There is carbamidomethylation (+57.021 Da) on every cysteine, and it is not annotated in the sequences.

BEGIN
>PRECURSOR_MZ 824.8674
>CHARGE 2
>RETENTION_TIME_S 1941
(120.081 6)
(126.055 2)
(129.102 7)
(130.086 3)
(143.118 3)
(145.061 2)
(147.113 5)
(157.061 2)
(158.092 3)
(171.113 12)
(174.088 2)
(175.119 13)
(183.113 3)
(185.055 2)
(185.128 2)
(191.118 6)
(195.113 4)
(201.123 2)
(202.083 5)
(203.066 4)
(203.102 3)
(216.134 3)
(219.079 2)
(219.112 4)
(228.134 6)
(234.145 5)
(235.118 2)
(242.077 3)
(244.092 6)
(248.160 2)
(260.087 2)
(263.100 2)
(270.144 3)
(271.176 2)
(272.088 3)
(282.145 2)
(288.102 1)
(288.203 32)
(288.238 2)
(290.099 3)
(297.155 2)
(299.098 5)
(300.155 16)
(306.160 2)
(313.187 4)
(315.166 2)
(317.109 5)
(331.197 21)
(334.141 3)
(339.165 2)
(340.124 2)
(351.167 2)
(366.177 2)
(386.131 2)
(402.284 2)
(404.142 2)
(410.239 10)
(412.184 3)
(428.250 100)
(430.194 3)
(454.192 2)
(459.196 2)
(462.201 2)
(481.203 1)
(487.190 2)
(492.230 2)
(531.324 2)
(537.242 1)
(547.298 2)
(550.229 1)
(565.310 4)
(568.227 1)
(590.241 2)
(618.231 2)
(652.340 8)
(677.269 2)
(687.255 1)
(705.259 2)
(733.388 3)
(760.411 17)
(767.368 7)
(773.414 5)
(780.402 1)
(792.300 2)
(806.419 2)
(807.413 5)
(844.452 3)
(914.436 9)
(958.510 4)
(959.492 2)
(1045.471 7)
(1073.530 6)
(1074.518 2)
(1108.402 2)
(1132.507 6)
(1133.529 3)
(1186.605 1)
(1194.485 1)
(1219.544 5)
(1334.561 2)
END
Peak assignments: 428.250: y4 | 331.197: y3 | 171.113: b2 | 410.239: y4-18 | 914.436: y8 | 652.340: y6 | 1045.471: y9 | 129.102: y1-18 | 767.368: y7 | 120.081: imm F | 1132.507: y10 | 228.134: b3 | 317.109: int(GGSD) | 234.145: y2 | 202.083: int(GGS) | 147.113: y1 | 1219.544: y11 | 195.113: int(PP) | 203.066: int(SD) | 565.310: y5 | 313.187: y3-18 | 272.088: int(SDS-18) | 412.184: b5-18 | 242.077: int(GSD-18) | 130.086: y1-17 | 143.118: a2 | 216.134: y2-18 | 430.194: b5 | 290.099: int(SDS) | 145.061: int(GS) | 282.145: int(PPS) | 1334.561: y12 | 547.298: y5-18 | 260.087: int(GSD) | 297.155: b4-18 | 185.055: int(SD-18) | 315.166: b4 | 235.118: int(HP) | 263.100: int(FD) | 340.124: int(DSH) | 487.190: int(FDSH) | 219.079: int(SM)
Best hit: LGGSDSSMFDSHPPSK [0.99]
Molecular formula: C69H105N19O26S
Monoisotopic mass: 1647.7199 Da
Precursor mass error: +0.2 ppm
Matched intensity: 58%
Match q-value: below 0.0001
Protein match: Peptidase (PMI3613, B4EX12)
Position in protein: 220-235

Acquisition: Species listed for the study: Candida albicans and Proteus mirabilis HI4320. Conditions of this sample: strain: HI4320; medium: KBM cell culture medium; treatment: none (unconditioned medium); time: 5 h. The digesting enzyme was trypsin. Recorded on Q Exactive HF.